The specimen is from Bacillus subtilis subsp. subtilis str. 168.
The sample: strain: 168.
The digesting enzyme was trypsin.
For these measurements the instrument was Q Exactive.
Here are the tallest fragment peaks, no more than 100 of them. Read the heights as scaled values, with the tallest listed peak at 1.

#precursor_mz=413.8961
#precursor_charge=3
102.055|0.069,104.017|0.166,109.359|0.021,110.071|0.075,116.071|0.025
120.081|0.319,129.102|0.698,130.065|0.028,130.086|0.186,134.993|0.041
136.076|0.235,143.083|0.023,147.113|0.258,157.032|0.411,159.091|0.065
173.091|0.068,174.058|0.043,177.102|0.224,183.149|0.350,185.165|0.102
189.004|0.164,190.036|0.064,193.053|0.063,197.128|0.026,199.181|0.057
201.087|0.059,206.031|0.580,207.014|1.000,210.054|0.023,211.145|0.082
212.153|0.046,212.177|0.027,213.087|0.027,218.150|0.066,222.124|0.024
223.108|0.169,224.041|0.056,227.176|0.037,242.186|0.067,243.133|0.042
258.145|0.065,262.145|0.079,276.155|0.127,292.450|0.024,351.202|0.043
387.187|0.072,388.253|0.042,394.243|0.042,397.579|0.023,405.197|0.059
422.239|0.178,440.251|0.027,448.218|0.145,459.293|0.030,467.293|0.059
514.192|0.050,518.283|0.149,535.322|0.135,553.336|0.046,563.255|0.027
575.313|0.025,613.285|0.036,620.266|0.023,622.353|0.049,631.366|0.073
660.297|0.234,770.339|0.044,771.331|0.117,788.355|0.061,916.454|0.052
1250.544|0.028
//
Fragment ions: 147.113: y1, 262.145: y2, 448.218: y3, 563.255: y4, 660.297: y5, 788.355: y6, 916.454: y7, 211.145: b2, 129.102: y1-H2O, 130.086: y1-NH3, 770.339: y6-H2O, 771.331: y6-NH3, 218.150: b4-NH3^2, 183.149: a2, 514.192: internal-PDWD, 159.091: imm W
Assignment: IPLKQPDWDK - confident
Mods: none | Theoretical neutral mass: 1238.6659 Da | Precursor error: +0.4 ppm | Intensity explained: 30% | From protein: Iron-sulfur cluster carrier protein (salA, P50863) | Taxon: Bacillus subtilis